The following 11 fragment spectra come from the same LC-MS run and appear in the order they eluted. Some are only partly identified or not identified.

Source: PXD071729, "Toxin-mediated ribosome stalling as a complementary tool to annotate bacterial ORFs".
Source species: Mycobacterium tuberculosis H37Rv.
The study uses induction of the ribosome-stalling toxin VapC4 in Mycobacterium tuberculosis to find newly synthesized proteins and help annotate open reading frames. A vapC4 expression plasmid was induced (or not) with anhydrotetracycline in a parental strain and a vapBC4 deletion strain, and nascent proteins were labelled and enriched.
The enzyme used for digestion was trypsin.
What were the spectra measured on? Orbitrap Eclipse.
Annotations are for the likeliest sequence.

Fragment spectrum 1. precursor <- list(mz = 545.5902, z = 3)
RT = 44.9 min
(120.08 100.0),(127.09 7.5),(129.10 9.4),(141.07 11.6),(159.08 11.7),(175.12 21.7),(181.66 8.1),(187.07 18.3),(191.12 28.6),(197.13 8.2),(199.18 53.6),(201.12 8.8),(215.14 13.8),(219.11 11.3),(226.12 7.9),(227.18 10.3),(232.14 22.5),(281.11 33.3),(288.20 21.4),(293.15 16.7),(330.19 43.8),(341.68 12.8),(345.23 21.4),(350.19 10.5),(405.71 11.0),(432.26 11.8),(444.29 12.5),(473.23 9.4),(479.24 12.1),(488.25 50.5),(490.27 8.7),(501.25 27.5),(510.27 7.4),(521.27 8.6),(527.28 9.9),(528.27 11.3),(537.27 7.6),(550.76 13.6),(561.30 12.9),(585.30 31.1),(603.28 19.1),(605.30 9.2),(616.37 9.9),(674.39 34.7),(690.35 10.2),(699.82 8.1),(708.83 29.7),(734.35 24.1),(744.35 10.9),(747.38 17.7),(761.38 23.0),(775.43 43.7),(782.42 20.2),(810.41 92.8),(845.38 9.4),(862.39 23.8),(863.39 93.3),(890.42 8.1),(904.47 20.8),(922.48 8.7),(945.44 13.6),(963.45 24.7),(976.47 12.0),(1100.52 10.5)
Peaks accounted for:
175.12 → y1
561.30 → y5
690.35 → y6
761.38 → y7
963.45 → y8
1100.52 → y9
550.76 → y9 2+
708.83 → y13 2+
744.35 → y14 2+
219.11 → b2
945.44 → y8-H2O
473.23 → y8-H2O 2+
699.82 → y13-H2O 2+
191.12 → a2
120.08 → immonium F
Proposed sequence: FASGATHW[Oxidation]AEGETVR
Assignment confidence: 0.75
Observed mass: 1633.749 Da

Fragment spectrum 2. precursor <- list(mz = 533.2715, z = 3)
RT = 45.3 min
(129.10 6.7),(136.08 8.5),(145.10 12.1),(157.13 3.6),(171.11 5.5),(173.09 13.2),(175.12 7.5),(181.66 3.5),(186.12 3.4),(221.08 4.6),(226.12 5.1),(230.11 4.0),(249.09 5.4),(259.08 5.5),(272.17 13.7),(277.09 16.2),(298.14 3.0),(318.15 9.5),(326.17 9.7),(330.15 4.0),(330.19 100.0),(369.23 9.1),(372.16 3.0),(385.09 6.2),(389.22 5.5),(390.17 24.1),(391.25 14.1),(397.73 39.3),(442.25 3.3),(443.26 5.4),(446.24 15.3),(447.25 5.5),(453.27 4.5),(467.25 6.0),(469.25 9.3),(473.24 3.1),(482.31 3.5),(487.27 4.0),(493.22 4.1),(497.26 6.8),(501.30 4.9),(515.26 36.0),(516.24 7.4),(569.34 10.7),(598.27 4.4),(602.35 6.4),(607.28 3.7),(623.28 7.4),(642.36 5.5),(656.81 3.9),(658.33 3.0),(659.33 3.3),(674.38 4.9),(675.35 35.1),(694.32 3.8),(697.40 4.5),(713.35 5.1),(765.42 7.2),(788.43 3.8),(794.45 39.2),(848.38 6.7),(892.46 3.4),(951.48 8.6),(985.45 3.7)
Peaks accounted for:
175.12 → y1
848.38 → y7
985.45 → y8
493.22 → y8 2+
607.28 → y10 2+
656.81 → y11 2+
713.35 → y12 2+
173.09 → b2
598.27 → y10-H2O 2+
145.10 → a2
Proposed sequence: TALVEVHTEQEADR
Assignment confidence: 0.40
Observed mass: 1596.793 Da

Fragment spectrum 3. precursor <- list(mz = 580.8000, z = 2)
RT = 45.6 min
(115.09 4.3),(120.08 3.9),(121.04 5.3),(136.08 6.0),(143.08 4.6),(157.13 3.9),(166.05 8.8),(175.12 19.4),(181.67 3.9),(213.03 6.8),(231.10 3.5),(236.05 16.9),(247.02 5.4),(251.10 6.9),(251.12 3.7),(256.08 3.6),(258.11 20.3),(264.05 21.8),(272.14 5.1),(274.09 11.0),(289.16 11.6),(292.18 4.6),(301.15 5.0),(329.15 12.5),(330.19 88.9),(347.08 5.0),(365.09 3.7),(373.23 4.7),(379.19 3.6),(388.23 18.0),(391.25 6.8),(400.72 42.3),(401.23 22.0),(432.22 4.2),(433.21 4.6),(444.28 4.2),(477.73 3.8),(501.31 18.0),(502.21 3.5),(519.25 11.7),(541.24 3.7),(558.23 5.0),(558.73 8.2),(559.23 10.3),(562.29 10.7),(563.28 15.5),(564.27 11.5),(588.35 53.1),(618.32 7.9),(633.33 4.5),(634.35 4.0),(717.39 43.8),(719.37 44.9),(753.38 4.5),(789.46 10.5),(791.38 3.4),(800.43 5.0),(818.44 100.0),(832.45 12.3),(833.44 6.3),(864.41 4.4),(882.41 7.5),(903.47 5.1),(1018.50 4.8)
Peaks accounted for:
175.12 → y1
432.22 → y4
519.25 → y5
618.32 → y6
719.37 → y7
832.45 → y8
143.08 → b2
258.11 → b3
329.15 → b4
272.14 → y2-H2O
301.15 → y6-NH3 2+
115.09 → a2
Proposed sequence: AADAITVSAADR
Assignment confidence: 0.99
Observed mass: 1159.585 Da

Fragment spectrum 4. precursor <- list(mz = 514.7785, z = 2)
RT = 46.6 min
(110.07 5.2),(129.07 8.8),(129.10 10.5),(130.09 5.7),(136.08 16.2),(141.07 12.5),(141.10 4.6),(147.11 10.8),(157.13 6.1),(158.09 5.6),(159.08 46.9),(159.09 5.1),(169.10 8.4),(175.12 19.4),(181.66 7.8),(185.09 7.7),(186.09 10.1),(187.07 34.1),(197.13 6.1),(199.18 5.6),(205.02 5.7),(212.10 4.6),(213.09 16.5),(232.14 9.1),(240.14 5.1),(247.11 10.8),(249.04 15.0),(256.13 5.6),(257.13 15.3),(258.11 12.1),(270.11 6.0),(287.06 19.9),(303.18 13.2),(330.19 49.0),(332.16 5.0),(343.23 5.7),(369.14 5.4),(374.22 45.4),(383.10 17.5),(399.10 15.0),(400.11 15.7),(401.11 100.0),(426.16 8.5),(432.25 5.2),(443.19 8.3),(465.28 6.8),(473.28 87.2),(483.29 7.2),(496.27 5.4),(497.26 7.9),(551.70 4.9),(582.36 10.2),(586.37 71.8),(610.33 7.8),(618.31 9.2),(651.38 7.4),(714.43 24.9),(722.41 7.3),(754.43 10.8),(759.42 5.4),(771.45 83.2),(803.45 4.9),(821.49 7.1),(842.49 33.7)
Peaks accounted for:
175.12 → y1
232.14 → y2
303.18 → y3
374.22 → y4
473.28 → y5
586.37 → y6
714.43 → y7
771.45 → y8
842.49 → y9
187.07 → b2
258.11 → b3
443.19 → b5
158.09 → y1-NH3
754.43 → y8-NH3
426.16 → b5-NH3
159.08 → a2
129.07 → int. AG
186.09 → int. GQ
257.13 → int. AGQ
Proposed sequence: N[Deamidated]AAGQIVAAGR
Assignment confidence: 0.98
Observed mass: 1027.542 Da

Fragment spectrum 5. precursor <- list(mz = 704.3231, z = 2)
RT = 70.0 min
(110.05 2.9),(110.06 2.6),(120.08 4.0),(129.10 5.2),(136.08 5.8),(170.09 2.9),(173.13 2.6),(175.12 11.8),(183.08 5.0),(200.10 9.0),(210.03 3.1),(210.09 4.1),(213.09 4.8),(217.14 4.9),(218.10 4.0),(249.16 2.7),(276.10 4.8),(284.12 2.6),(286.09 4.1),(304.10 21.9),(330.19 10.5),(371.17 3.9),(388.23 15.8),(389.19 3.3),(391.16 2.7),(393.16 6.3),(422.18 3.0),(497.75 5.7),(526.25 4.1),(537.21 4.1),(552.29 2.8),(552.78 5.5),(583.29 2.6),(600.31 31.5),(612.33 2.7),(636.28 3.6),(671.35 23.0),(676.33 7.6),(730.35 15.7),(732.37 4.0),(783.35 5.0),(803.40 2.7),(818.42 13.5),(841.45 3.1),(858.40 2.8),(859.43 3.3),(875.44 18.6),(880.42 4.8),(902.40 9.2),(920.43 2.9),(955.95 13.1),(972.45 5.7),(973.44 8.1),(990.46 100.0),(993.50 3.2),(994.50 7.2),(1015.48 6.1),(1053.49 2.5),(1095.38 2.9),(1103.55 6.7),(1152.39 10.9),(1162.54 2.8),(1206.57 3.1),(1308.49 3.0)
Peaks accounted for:
175.12 → y1
730.35 → y7
902.40 → y9
1015.48 → y10
1162.54 → y11
393.16 → b3
218.10 → a2
120.08 → immonium F
Proposed sequence: NMFLGDPAGNTDR
Assignment confidence: 0.25
Could also be: VMAHQM[Oxidation]STQMAR selected as M+1 (confidence 0.20)
Different peptides fit this precursor.
Observed mass: 1406.632 Da

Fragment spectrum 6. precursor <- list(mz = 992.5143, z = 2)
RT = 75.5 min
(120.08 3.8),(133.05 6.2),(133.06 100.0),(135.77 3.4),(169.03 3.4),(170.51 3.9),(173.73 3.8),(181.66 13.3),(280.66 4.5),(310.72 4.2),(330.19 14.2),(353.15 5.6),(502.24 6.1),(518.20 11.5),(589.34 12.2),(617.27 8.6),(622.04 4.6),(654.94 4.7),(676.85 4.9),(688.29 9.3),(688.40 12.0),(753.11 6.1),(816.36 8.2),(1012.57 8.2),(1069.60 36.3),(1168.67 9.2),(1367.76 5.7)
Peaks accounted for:
589.34 → y5
688.40 → y6
1012.57 → y9
1069.60 → y10
1168.67 → y11
1367.76 → y13
518.20 → b5
617.27 → b6
688.29 → b7
816.36 → b8
353.15 → b4-H2O
502.24 → int. PSAM[Oxidation]V
Proposed sequence: DPSAM[Oxidation]VAQVGPQVVNINTK
Assignment confidence: 0.90
Observed mass: 1983.014 Da

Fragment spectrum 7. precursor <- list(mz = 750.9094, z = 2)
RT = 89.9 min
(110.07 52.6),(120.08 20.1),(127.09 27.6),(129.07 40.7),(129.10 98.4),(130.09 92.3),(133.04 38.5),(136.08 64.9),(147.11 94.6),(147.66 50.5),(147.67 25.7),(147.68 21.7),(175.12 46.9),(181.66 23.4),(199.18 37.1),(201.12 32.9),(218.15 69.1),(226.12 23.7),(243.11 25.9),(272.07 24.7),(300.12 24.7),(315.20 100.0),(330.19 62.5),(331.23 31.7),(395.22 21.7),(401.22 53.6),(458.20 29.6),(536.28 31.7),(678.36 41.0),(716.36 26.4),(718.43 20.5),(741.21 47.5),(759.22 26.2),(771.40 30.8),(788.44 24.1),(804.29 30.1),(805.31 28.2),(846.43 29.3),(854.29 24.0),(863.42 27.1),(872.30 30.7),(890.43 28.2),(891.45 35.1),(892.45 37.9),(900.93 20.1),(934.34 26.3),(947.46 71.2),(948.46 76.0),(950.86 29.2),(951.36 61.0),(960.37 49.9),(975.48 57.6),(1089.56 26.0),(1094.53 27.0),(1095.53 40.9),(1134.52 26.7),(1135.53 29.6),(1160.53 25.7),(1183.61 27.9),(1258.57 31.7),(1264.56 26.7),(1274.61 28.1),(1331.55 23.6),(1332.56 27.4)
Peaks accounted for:
175.12 → y1
846.43 → y8
975.48 → y9
199.18 → a2
Proposed sequence: ILNALEDEGLVASR selected as M+1
Assignment confidence: 0.50
Observed mass: 1499.804 Da (M+1 peak)

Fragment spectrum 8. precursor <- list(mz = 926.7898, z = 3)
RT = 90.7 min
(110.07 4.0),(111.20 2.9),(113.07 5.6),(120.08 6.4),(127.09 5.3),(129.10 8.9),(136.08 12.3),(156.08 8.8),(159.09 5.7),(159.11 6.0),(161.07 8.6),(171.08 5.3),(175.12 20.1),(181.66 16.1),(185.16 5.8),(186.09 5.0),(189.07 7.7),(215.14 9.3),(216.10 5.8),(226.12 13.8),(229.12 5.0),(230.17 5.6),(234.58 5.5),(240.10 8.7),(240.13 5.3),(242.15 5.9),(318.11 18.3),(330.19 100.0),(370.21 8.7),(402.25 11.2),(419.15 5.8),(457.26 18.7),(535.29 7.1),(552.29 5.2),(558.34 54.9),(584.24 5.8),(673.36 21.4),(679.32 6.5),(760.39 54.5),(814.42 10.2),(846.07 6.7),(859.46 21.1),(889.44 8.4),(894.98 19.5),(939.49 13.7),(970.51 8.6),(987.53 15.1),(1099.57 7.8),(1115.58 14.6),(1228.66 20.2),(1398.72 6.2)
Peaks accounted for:
175.12 → y1
402.25 → y3
558.34 → y5
673.36 → y6
760.39 → y7
859.46 → y8
987.53 → y9
1115.58 → y10
1228.66 → y11
189.07 → b2
318.11 → b3
970.51 → y9-NH3
161.07 → a2
215.14 → int. IT
216.10 → int. SQ
242.15 → int. LQ
370.21 → int. LQQ
Proposed sequence: GMEITSSVADSSQSAVLQQVSN[Deamidated]GVQVR
Assignment confidence: 0.90
Observed mass: 2777.348 Da

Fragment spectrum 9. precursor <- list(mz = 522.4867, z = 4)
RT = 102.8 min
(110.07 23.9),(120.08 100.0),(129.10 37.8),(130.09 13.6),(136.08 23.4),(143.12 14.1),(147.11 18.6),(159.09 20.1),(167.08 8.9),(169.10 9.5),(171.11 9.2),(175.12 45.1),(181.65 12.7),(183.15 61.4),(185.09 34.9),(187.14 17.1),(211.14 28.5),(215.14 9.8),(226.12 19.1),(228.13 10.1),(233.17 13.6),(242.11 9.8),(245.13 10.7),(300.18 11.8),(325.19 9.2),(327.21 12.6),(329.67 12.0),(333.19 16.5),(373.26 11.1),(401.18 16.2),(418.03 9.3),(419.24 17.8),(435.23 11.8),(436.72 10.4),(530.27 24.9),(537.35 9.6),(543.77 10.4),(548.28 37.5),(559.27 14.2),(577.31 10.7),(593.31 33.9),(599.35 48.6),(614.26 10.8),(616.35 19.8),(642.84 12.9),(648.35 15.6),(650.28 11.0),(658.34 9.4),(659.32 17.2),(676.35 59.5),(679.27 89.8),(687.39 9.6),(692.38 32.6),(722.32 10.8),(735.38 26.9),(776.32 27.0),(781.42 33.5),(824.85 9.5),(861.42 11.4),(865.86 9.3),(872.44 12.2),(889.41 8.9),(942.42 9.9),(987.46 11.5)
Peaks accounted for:
147.11 → y1
333.19 → y2
650.28 → y10 2+
722.32 → y12 2+
211.14 → b2
530.27 → b5
129.10 → y1-H2O
130.09 → y1-NH3
183.15 → a2
110.07 → immonium H
120.08 → immonium F
159.09 → immonium W
Proposed sequence: PLFGDNGSGM[Oxidation]HC[Carbamidomethyl]HQSLWK
Assignment confidence: 0.80
Observed mass: 2085.918 Da

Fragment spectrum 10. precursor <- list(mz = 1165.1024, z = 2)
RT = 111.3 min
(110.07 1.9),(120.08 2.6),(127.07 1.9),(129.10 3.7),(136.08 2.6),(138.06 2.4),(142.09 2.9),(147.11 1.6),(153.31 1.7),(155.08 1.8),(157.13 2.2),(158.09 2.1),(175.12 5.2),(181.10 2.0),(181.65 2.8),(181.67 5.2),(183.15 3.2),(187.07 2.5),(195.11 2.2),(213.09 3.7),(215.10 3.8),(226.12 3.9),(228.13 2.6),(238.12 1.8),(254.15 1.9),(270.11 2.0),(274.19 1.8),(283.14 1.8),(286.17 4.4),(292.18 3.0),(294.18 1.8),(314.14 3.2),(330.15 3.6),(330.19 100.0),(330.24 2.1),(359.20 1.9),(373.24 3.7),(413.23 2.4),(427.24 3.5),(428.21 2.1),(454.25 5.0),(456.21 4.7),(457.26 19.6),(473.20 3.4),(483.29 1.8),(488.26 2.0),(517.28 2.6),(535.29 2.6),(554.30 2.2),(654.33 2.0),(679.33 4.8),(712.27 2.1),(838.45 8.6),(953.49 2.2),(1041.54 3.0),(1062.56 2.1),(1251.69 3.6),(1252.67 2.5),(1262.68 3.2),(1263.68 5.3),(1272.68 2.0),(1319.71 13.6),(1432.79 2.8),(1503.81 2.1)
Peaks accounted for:
175.12 → y1
454.25 → y4
654.33 → y6
838.45 → y8
953.49 → y9
1262.68 → y12
1319.71 → y13
1432.79 → y14
1503.81 → y15
215.10 → b2
158.09 → y1-NH3
110.07 → immonium H
Proposed sequence: VDVQPDTAAIGPLVDALAEHAAR
Assignment confidence: 0.90
Observed mass: 2328.190 Da

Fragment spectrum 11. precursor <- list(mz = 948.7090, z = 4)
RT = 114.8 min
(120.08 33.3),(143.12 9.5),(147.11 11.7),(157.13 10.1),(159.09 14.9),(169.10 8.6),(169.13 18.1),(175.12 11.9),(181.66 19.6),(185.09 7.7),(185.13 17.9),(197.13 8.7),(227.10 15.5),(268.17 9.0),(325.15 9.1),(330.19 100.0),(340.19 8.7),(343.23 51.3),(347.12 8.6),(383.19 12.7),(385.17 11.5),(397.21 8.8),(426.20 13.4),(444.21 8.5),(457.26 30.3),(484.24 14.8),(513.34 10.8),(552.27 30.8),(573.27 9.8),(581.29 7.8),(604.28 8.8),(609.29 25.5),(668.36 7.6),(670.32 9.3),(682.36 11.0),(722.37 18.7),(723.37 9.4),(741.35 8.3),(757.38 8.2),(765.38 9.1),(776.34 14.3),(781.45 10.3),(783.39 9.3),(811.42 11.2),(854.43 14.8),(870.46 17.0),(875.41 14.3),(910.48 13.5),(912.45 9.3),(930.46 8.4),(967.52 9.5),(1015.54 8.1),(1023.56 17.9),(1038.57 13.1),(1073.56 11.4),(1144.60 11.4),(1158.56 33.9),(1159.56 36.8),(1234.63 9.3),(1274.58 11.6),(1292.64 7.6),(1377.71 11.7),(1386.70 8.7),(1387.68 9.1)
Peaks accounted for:
147.11 → y1
343.23 → y3
513.34 → y5
1073.56 → y10
1144.60 → y11
185.13 → b2
781.45 → b8
967.52 → b9
1038.57 → b10
157.13 → a2
268.17 → int. LPG
385.17 → int. PGTE
397.21 → int. EGIP
484.24 → int. PGTEV
670.32 → int. PGTEVW
120.08 → immonium F
159.09 → immonium W
Proposed sequence: IALPGTEVWAIDGDGC[Carbamidomethyl]FQMTNQELATC[Carbamidomethyl]AVEGIPVK selected as M+1
Assignment confidence: 0.85
Observed mass: 3790.807 Da (M+1 peak)